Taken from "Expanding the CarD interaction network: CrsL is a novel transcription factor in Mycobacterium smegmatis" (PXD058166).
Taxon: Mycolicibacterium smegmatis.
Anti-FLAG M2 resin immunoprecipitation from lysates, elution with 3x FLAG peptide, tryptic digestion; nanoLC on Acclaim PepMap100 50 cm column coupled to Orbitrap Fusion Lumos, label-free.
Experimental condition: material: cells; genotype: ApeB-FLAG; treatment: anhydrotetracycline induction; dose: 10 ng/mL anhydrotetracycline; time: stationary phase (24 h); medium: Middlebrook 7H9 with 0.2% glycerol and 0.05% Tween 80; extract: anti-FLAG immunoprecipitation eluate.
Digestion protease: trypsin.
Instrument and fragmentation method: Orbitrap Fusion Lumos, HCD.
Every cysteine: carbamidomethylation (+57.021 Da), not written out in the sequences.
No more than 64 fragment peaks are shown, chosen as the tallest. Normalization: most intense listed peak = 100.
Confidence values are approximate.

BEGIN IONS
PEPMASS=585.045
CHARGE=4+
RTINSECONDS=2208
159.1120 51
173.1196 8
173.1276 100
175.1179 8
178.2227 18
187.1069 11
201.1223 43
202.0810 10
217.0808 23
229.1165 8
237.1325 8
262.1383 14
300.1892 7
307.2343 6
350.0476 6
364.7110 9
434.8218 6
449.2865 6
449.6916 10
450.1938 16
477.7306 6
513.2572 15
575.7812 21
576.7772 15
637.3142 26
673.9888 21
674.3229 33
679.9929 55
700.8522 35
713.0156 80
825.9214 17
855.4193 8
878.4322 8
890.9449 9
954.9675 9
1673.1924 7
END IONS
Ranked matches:
1. SLVEEELHHLSGYDNSRPVR (high, 90%)
Modified residues: none | Calculated monoisotopic mass: 2336.1509 Da | Bonds covered: 9 of 19 | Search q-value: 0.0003 | Protein: Trehalase (MSMEG_4535, A0R0W9) | Location: 377-396 | Species: Mycolicibacterium smegmatis | Order taken from the database: S1-L2, H9-L10, S11-D14, N15-V19
Peak assignments: [(173.1276, "a2"), (713.0156, "y18^3"), (679.9929, "y17^3"), (201.1223, "b2"), (700.8522, "y12^2"), (575.7812, "y10^2"), (825.9214, "y14^2"), (513.2572, "y13^3"), (202.0810, "int(NS)"), (954.9675, "y16^2"), (364.7110, "y6^2"), (175.1179, "y1"), (229.1165, "int(VE)"), (300.1892, "b3")]